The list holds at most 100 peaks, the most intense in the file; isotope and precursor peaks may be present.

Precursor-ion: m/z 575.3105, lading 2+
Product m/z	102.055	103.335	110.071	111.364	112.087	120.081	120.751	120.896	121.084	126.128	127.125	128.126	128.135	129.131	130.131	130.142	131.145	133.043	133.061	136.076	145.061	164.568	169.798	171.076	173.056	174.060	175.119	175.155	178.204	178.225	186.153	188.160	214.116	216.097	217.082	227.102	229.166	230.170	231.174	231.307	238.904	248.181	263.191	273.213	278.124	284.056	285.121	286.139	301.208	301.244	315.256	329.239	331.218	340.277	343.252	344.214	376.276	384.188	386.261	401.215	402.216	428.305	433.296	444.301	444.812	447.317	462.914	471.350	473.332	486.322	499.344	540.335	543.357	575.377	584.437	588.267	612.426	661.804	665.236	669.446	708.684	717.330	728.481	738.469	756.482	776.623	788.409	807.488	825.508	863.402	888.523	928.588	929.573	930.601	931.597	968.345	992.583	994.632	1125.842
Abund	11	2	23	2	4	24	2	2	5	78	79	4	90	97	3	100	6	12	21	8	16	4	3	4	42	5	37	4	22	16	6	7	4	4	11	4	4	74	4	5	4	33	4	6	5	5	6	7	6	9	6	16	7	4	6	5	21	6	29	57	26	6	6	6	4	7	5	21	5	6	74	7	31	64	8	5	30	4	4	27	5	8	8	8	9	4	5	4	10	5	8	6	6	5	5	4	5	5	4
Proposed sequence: [+229.1629]-VGLIGSC[+57.0215]TN - very strong, 99%
Calculated monoisotopic mass: 1148.6062 Da | Bond coverage: 7 of 8 | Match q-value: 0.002 | Source protein: Aconitate hydratase, mitochondrial (Aco2, Q99KI0) | Measured neutral mass: 1148.606 Da | Residues whose order the peaks leave open: C7-T8
Labelled peaks:
- reporter, 126.128
- reporter, 127.125
- reporter, 128.126
- reporter, 128.135
- reporter, 129.131
- reporter, 130.131
- reporter, 130.142
- reporter, 131.145
- imm. C(cam), 133.043
- y1, 133.061
- y2-H2O, 216.097
- y2-NH3, 217.082
- whole tag, 230.170
- whole tag M+1, 231.174
- a1, 301.244
- b1, 329.239
- b2, 386.261
- a3, 471.350
- b3, 499.344
- a4, 584.437
- b4, 612.426
- b5, 669.446
- b6-H2O, 738.469
- b6, 756.482

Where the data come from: The sample material stems from Mus musculus. The sample: run type: fraction series; material: soleus muscle. Cleaved with trypsin. For these measurements the instrument was LTQ Orbitrap Elite and fragmentation was done by HCD.